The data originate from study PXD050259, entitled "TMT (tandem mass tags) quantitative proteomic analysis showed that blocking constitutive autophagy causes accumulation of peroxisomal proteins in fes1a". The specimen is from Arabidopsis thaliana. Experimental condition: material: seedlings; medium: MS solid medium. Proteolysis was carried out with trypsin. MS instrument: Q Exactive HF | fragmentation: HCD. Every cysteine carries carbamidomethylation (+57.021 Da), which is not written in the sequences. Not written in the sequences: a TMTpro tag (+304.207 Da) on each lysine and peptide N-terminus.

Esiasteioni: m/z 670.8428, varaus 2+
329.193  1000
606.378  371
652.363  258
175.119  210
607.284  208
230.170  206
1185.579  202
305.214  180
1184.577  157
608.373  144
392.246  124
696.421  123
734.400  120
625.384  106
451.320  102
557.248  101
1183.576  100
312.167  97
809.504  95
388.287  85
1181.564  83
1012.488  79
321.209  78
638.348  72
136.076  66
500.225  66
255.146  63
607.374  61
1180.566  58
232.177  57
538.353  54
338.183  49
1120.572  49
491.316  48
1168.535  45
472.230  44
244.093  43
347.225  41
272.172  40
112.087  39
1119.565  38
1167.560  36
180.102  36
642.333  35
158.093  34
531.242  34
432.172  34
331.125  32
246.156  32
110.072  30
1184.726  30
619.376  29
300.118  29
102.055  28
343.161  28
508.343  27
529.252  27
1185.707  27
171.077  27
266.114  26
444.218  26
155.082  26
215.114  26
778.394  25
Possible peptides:
1. SVQDYN[+0.9840]GPR [confident, 99%]
PTMs: deamidation on N6
Chemical formula: C51[13C]7H90N14[15N]2O20
Error: +1.3 ppm
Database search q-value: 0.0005
Measured neutral mass: 1339.671 Da
Ions assigned: imm R-NH3 112.087, imm Y 136.076, y1-NH3 158.093, y1 175.119, y2-NH3 255.146, y2 272.172, tag ion 305.214, y3-NH3 312.167, y3 329.193, int VQD 343.161, b1 392.246, y4 444.218, b2 491.316, y5 607.284, b3 619.376, b4 734.400, b6 1012.488